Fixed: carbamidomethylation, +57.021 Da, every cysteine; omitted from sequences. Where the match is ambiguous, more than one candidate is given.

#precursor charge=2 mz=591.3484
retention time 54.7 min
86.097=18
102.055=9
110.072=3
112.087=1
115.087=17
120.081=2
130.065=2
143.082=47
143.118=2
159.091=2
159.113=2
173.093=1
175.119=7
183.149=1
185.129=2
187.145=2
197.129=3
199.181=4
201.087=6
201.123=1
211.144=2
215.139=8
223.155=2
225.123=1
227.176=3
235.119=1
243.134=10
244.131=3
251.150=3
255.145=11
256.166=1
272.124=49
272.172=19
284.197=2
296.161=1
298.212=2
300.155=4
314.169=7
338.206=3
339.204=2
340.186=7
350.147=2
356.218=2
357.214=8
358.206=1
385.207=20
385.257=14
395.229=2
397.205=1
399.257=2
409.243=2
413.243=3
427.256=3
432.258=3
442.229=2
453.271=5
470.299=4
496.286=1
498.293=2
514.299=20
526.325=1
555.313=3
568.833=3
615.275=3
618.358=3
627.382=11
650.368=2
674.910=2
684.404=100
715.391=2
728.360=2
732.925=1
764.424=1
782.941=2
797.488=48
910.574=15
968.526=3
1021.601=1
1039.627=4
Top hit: AAELLGIEIPR
Match confidence: 99%
Modifications: none | Molecular formula: C53H92N14O16 | Calculated mass: 1180.6816 Da | Error: +0.6 ppm | Share of listed intensity explained: 87% | Protein match: NADH-quinone oxidoreductase (nuoG, Q0RRW2) | Residues: 37-47
Assigned peaks:
ion	m/z
imm(L/I)	86.10
imm(E)	102.06
imm(R-NH3)	112.09
a2	115.09
b2	143.08
int(AE-CO)	173.09
y1	175.12
int(IP-CO)	183.15
int(LL-CO)	199.18
int(AE)	201.09
int(IP)	211.14
int(EL-CO)	215.14
int(EL-H2O)	225.12
int(LL)	227.18
int(EL)	243.13
a3	244.13
y2-NH3	255.15
b3	272.12
y2	272.17
int(LLG)	284.20
int(AEL-H2O)	296.16
int(GIE)	300.16
int(AEL)	314.17
int(ELL-H2O)	338.21
int(EIP)	340.19
int(ELL)	356.22
a4	357.21
b4	385.21
y3	385.26
int(ELLG)	413.24
int(AELL)	427.26
int(IEIP)	453.27
a5	470.30
y4-H2O	496.29
b5	498.29
y4	514.30
b6	555.31
y5	627.38
y6	684.40
y7	797.49
y8	910.57
y9-H2O	1021.60

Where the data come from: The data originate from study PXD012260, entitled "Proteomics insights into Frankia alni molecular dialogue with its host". Organism of origin: Frankia alni ACN14a. Cleavage enzyme: trypsin. The spectra were recorded on Q Exactive.